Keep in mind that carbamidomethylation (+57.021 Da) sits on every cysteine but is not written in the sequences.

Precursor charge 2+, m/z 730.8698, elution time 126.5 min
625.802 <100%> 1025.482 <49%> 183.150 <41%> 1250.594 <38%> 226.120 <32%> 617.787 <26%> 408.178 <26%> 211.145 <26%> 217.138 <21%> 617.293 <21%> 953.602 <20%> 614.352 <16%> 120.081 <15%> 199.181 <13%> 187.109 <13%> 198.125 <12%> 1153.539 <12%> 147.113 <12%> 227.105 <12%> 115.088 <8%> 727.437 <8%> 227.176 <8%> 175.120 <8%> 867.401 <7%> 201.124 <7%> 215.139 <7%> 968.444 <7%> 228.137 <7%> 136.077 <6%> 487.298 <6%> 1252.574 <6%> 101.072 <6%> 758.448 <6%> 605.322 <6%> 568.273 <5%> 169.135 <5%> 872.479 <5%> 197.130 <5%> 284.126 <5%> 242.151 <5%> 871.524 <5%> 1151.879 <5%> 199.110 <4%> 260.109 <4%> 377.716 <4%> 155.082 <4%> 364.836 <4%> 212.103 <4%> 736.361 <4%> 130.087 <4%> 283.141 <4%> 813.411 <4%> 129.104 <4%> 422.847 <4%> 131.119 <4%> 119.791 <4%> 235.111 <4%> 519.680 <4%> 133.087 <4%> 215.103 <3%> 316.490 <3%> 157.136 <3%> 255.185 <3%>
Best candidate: PLPQGTMMETLSR
Certainty: secure
Elemental formula: C61H105N17O20S2 | Precursor mass error: +6.0 ppm | Share of listed intensity explained: 55% | Protein match: 4-galactosyl-N-acetylglucosaminide 3-alpha-L-fucosyltransferase FUT6 (FUT6, P51993) | Species: Homo sapiens | Observed mass: 1459.725 Da
Fragment ions: Q immonium = 101.072, y1 = 175.120, a2 = 183.150, int TL-H2O = 197.130, int PQ-CO = 198.125, int LS = 201.124, b2 = 211.145, int TL = 215.139, int PQ = 226.120, int PQG = 283.141, y10-H2O^2 = 568.273, y5 = 605.322, y11-NH3^2 = 617.293, y11^2 = 625.802, y6 = 736.361, y7 = 867.401, y8 = 968.444, y9 = 1025.482, y10 = 1153.539, y11 = 1250.594

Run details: Organism: Homo sapiens. Conditions of this sample: method: Q Exactive, LC-MS/MS. Cleaved with trypsin. For these spectra the fragmentation method was HCD.